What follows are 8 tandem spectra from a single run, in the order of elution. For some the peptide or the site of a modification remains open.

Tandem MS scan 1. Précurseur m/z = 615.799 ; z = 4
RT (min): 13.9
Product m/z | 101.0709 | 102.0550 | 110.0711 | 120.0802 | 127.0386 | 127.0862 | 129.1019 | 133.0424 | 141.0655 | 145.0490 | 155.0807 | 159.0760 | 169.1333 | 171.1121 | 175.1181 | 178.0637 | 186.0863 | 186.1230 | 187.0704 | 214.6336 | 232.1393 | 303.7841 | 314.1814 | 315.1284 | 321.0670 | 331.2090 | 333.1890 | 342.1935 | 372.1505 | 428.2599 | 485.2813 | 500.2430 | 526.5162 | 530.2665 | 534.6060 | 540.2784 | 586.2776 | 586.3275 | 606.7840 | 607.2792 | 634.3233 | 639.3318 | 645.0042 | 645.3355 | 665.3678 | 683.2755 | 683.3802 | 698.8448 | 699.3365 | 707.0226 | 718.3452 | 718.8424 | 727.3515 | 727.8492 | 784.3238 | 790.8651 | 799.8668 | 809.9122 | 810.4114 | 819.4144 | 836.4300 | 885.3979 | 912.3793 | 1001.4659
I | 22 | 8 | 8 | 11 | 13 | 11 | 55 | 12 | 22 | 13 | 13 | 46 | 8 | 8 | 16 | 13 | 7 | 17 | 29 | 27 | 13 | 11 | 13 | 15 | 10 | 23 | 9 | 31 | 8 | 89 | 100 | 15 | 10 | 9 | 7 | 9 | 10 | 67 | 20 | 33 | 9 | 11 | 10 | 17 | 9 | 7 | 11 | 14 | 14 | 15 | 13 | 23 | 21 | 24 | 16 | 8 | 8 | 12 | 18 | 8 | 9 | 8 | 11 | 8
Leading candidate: unidentified

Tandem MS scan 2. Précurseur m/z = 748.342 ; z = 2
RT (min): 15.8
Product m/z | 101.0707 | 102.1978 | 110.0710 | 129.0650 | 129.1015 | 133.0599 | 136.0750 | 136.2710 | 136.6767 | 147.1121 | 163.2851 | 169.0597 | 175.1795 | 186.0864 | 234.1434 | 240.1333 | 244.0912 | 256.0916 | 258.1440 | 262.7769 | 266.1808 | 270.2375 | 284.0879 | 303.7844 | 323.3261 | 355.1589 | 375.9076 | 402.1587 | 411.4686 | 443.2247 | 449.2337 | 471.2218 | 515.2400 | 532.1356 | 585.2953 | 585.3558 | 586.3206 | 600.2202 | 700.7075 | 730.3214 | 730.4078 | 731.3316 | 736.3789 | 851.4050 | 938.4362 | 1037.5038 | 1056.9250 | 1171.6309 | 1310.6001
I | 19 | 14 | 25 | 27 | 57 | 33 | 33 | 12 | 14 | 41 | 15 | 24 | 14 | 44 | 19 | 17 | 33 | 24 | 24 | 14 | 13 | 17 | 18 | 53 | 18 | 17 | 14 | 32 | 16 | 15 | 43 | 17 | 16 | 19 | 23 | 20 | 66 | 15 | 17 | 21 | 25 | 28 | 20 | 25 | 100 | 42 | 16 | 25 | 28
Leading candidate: no reliable match

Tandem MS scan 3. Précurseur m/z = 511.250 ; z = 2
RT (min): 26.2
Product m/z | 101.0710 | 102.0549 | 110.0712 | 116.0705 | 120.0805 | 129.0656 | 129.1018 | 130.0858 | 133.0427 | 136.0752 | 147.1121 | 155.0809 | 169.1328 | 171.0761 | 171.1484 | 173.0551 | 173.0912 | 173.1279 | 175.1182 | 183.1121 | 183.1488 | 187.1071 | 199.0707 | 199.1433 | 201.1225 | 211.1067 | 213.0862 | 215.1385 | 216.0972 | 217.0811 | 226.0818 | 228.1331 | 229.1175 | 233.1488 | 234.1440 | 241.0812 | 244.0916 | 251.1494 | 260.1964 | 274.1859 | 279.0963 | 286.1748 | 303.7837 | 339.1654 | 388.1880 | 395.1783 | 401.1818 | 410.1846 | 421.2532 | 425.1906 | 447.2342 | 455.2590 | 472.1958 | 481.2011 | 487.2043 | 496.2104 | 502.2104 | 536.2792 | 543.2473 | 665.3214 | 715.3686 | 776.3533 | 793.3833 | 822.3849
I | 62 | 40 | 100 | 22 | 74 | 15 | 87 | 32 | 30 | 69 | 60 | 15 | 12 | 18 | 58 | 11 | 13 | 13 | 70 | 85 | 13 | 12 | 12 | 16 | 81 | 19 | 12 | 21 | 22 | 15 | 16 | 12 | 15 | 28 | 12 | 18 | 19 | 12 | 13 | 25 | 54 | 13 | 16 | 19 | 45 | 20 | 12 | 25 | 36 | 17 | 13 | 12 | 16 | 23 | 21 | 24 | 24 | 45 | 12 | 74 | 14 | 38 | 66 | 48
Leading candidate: no reliable match

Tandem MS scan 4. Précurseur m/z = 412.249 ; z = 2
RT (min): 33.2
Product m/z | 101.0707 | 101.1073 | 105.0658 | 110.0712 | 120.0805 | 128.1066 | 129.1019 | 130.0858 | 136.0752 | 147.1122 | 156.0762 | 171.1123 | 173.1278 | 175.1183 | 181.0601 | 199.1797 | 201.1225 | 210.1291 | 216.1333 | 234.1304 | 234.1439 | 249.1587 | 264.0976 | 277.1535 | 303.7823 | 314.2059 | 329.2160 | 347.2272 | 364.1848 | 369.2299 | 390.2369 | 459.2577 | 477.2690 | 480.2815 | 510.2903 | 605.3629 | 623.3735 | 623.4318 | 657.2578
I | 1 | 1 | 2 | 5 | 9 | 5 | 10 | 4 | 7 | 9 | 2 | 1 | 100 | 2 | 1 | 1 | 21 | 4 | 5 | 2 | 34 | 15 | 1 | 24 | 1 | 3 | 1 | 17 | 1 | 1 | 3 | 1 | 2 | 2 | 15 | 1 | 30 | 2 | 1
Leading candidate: SILYISK - more likely than not
Peak identities:
m/z 101.1073: imm. K
m/z 129.1019: y(1)-18
m/z 130.0858: y(1)-17
m/z 136.0752: imm. Y
m/z 147.1122: y(1)
m/z 173.1278: a(2)
m/z 201.1225: b(2)
m/z 216.1333: y(2)-18
m/z 234.1439: y(2)
m/z 249.1587: int. LY-28
m/z 277.1535: int. LY
m/z 314.2059: b(3)
m/z 329.2160: y(3)-18
m/z 347.2272: y(3)
m/z 364.1848: int. YIS
m/z 390.2369: int. ILY
m/z 459.2577: b(4)-18
m/z 477.2690: b(4)
m/z 510.2903: y(4)
m/z 605.3629: y(5)-18
m/z 623.3735: y(5)

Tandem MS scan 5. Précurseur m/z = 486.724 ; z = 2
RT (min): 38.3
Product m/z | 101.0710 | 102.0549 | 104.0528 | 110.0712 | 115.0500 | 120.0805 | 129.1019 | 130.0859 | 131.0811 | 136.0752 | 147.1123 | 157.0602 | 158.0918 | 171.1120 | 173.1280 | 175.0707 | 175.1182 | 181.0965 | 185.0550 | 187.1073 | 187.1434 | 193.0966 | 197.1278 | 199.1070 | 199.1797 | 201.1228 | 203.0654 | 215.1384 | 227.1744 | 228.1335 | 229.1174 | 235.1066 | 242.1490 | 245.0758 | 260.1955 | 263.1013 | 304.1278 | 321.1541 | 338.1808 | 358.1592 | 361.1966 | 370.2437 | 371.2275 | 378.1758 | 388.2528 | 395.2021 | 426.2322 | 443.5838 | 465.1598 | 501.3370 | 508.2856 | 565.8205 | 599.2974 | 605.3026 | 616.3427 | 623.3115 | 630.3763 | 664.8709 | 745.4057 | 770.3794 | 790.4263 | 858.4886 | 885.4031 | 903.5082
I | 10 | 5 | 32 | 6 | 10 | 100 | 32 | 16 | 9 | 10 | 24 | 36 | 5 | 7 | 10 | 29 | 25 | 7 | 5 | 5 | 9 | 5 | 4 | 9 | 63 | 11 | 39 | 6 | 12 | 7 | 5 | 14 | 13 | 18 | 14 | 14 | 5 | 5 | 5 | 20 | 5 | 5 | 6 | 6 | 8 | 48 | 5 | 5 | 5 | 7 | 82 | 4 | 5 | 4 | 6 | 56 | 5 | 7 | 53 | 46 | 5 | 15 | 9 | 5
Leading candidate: SFDDYGIR - more likely than not
Peak identities:
m/z 120.0805: imm. F
m/z 136.0752: imm. Y
m/z 158.0918: y(1)-17
m/z 175.1182: y(1)
m/z 235.1066: b(2)
m/z 465.1598: b(4)
m/z 508.2856: y(4)
m/z 605.3026: y(5)-18
m/z 623.3115: y(5)
m/z 885.4031: y(7)

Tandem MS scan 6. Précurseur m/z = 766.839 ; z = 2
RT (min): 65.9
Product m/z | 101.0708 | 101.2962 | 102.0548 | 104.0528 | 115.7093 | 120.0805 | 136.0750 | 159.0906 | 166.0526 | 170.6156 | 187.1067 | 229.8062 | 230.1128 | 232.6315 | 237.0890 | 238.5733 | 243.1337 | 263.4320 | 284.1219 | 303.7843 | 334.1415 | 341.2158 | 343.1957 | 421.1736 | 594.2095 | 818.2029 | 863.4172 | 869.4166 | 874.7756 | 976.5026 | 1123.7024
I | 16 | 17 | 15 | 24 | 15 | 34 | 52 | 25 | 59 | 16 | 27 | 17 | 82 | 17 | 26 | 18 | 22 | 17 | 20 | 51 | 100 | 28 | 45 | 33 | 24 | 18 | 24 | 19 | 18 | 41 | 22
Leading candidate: unknown

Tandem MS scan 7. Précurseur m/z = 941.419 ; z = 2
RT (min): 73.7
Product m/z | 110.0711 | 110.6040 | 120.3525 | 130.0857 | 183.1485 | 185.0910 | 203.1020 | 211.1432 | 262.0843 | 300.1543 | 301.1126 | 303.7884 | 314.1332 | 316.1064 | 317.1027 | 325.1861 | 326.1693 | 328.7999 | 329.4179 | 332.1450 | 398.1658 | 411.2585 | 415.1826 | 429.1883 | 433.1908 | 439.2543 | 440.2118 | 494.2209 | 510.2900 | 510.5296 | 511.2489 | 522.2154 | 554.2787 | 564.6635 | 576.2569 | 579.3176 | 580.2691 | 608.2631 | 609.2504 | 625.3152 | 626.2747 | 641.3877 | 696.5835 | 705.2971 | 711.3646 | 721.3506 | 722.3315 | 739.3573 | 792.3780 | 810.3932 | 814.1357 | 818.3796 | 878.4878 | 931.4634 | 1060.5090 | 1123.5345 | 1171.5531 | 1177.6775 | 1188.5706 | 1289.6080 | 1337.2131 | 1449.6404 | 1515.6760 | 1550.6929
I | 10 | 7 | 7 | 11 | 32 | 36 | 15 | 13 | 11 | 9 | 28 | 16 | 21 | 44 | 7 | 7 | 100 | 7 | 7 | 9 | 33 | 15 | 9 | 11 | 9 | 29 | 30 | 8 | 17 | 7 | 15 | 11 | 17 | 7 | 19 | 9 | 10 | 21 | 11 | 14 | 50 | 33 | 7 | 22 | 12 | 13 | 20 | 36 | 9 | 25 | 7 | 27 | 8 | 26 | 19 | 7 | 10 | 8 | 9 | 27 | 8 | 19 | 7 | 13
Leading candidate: unassigned

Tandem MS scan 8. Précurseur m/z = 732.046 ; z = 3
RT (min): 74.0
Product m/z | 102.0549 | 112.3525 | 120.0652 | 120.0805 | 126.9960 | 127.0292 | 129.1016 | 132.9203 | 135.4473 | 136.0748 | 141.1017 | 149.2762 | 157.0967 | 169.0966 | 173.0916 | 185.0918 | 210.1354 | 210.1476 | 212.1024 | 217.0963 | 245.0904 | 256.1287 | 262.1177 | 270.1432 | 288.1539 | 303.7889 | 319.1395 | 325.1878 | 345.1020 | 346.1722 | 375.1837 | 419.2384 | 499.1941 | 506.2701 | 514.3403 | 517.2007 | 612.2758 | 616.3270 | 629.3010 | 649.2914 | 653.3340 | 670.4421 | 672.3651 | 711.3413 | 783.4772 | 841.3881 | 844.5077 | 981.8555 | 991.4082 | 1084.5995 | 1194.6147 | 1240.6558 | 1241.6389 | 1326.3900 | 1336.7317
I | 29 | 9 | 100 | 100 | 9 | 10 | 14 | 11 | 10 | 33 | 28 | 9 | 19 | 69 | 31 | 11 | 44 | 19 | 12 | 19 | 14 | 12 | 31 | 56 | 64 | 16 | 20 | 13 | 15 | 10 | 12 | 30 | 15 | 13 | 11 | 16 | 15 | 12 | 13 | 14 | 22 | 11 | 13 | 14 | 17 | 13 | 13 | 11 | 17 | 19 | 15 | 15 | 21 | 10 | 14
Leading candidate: unassigned

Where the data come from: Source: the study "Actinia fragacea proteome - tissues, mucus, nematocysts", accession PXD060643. The sample derives from Actinia fragacea. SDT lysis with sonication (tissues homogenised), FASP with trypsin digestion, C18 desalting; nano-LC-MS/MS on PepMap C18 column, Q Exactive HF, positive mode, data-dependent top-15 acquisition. Protein digestion was performed with trypsin. The spectra come from Q Exactive HF, and fragmentation was by HCD.